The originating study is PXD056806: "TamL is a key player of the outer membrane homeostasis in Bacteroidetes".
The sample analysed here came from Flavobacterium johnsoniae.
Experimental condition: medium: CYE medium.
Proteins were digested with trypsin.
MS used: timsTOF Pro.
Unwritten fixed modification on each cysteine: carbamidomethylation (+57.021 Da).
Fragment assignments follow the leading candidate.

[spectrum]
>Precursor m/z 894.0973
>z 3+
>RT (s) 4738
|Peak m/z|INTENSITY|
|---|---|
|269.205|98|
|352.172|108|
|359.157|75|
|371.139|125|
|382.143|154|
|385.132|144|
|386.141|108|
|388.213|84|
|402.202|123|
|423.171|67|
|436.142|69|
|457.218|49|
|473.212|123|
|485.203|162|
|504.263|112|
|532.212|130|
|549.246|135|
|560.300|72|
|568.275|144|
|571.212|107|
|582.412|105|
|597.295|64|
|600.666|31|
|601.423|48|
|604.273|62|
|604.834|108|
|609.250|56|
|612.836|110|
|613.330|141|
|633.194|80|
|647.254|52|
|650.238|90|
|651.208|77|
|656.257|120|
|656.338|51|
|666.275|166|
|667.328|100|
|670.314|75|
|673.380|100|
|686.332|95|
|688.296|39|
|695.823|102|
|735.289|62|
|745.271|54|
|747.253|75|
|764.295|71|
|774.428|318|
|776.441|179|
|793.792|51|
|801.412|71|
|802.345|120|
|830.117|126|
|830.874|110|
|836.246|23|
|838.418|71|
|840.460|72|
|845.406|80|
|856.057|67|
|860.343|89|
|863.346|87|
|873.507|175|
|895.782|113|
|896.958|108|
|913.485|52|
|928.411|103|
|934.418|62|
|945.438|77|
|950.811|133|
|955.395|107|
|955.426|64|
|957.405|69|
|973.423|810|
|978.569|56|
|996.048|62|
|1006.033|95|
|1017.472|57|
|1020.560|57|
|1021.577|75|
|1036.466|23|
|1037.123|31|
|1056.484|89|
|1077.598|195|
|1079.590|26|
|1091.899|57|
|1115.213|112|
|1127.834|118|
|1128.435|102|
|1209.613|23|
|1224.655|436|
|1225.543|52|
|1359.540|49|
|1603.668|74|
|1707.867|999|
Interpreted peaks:
mz,ion
560.300,y5
673.380,y6
774.428,y7
873.507,y8
1020.560,y9
1077.598,y10
1224.655,y11
612.836,y11++
1707.867,y16
860.343,b7
973.423,b8
1603.668,b14
745.271,b6-H2O
955.426,b8-H2O
385.132,int PGDD
Interpretation: LSQCCNPIPGDDVFGFVTINEGIK
Confidence in the match: high
Modified residues: only the fixed ones
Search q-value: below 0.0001